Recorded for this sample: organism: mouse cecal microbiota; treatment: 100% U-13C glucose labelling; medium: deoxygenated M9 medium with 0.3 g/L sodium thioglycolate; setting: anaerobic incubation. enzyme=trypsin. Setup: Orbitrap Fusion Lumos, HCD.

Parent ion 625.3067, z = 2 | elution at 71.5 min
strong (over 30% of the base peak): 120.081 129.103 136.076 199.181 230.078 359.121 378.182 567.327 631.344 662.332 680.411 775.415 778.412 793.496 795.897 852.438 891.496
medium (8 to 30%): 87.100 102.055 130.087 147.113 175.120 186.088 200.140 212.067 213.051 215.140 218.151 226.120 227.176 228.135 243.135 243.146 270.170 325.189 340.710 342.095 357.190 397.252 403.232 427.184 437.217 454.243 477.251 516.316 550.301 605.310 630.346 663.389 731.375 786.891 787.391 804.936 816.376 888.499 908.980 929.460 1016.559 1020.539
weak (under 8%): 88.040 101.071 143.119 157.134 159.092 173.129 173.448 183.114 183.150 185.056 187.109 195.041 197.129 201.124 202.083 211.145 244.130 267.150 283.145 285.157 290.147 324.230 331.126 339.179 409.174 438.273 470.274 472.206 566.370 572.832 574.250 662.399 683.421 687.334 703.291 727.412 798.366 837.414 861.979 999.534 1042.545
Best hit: DNEIFDIIDR
Assignment confidence: 99%
Could also be: -
Theoretical neutral mass: 1248.5986 Da; Intensity explained: 26%; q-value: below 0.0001; Measured neutral mass: 1248.599 Da; Residues whose order the peaks leave open: D1-N2
Peak assignments: 778.412 is y6; 359.121 is b3; 230.078 is b2; 120.081 is F immonium; 891.496 is y7; 631.344 is y5; 175.120 is y1; 516.316 is y4; 342.095 is b3-NH3; 1020.539 is y8; 403.232 is y3; 213.051 is b2-NH3; 102.055 is E immonium; 212.067 is b2-H2O; 290.147 is y2; 202.083 is a2; 88.040 is a1; 331.126 is a3; 472.206 is b4